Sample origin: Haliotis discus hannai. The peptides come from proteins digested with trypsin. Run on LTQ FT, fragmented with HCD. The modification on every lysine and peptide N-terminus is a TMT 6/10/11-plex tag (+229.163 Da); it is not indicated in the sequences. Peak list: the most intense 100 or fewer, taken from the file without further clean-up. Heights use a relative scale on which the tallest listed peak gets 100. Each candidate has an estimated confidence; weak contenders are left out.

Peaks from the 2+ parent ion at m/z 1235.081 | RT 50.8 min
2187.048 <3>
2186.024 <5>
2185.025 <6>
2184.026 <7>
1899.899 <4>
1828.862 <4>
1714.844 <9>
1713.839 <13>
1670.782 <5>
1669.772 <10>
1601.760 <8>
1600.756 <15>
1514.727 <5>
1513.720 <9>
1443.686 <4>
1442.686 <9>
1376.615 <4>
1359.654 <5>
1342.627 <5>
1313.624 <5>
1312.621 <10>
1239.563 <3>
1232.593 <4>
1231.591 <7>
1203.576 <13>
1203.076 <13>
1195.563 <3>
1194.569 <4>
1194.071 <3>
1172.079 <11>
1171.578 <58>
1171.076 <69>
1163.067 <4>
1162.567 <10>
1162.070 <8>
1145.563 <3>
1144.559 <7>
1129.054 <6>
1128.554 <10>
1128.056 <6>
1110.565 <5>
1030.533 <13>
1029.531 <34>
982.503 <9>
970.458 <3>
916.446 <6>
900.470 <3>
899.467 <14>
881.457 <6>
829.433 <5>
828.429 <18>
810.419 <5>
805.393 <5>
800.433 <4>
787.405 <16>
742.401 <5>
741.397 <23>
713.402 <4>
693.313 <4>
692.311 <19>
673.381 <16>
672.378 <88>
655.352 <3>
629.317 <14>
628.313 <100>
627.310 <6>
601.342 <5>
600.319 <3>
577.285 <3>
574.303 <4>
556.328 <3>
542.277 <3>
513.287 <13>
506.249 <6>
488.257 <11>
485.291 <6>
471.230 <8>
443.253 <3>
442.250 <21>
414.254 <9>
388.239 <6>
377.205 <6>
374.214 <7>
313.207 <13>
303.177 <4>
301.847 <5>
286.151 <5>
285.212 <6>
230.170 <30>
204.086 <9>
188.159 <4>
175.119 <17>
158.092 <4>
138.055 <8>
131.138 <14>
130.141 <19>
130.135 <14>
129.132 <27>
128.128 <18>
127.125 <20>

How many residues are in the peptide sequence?
20 residues long.

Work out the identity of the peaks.
- 628.313: b4-CH4SO
- 672.378: y6
- 1029.531: y9
- 230.170: whole tag
- 129.132: reporter ion
- 741.397: b5-CH4SO
- 442.250: b2-CH4SO
- 127.125: reporter ion
- 692.311: b4
- 130.141: reporter ion
- 128.128: reporter ion
- 828.429: b6-CH4SO
- 175.119: y1
- 673.381: y6 isotope
- 787.405: y7
- 1600.756: y15-CH4SO
- 131.138: reporter ion
- 629.317: b4-CH4SO isotope
- 130.135: reporter ion
- 899.467: b7-CH4SO
- 1713.839: y16-CH4SO
- 1203.576: p-CH4SO++ isotope
- 1203.076: p-CH4SO++
- 513.287: b3-CH4SO
- 1030.533: y9 isotope
- 488.257: y4
- 1442.686: y13-CH4SO
- 1513.720: y14-CH4SO
- 1714.844: y16-CH4SO isotope
- 1601.760: y15-CH4SO isotope
- 471.230: y4-NH3
- 1231.591: y11
- 374.214: y3
- 1144.559: y10
- 377.205: b1
- 916.446: y8
- 506.249: b2
- 1359.654: y12
- 805.393: b5
- 601.342: y5
- 286.151: y2-NH3
- 1514.727: y14-CH4SO isotope
- 829.433: b6-CH4SO isotope
- 742.401: b5-CH4SO isotope
- 1342.627: y12-NH3
- 1443.686: y13-CH4SO isotope
- 1232.593: y11 isotope
- 1899.899: y18-CH4SO
- 158.092: y1-NH3
- 303.177: y2
- 1828.862: y17-CH4SO
- 1376.615: b11-CH4SO
- 693.313: b4 isotope
- 655.352: y6-NH3
- 900.470: b7-CH4SO isotope
- 577.285: b3
- 443.253: b2-CH4SO isotope
- 1145.563: y10 isotope

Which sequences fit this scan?
M[Oxidation]EADISAM[Oxidation]QSDLEDAINAQR
Confidence: 0.99
Competing matches: n/a

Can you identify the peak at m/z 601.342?
m/z 601.342 is y5: the last 5 residues (INAQR), charge 1+.